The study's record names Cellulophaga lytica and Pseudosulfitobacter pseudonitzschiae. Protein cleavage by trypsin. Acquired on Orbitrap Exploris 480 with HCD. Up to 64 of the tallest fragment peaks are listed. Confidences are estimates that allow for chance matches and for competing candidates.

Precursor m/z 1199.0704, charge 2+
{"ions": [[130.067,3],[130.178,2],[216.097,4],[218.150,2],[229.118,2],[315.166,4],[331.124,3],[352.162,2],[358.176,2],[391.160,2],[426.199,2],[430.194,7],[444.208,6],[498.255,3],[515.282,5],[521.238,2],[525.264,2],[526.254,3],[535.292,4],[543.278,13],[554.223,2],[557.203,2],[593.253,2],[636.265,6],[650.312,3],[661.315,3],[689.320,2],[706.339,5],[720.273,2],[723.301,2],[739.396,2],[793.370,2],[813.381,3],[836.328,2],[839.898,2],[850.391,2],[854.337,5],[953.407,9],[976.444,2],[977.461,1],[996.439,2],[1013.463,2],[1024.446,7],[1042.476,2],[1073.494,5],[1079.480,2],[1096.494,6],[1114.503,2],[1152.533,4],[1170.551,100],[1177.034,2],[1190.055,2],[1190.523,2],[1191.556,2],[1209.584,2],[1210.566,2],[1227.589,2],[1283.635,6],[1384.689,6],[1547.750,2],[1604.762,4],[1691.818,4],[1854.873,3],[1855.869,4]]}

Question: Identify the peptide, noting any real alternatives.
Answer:
1. LDTNVYSGYTIPPYYDSMVAK, 99%

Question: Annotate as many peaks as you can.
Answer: y2 +AK = 218.15, y5 +SMV = 535.29, y6 +D = 650.31, y7 +Y = 813.38, y8 +Y = 976.44, y9 +P = 1073.49, y10 +P = 1170.55, y11 +I = 1283.64, y12 +T = 1384.69, y13 +Y = 1547.75, y14 +G = 1604.76, y15 +S = 1691.82, y16 +Y = 1854.87, y17^2 +V = 977.46, b2 +LD = 229.12, b4 +TN = 444.21, b5 +V = 543.28, b6 +Y = 706.34, b7 +S = 793.37, b8 +G = 850.39, b9 +Y = 1013.46, b10 +T = 1114.50, b11 +I = 1227.59, y10-18 = 1152.53, b4-18 = 426.20, b5-18 = 525.26, b5-17 = 526.25, b6-17 = 689.32, b9-17 = 996.44, b10-18 = 1096.49, b11-18 = 1209.58, b11-17 = 1210.57, a5 = 515.28, p-18^2 = 1190.06, int. TN = 216.10, int. TNV = 315.17, int. DTN = 331.12, int. PPY = 358.18, int. DTNV = 430.19, int. PPYY = 521.24, int. PPYYD = 636.27, int. PPYYDS = 723.30, y16 isotope = 1855.87

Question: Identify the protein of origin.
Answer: Biotin carboxylase (Celly_1266, F0RGR5, Cellulophaga lytica), residues 366 to 386.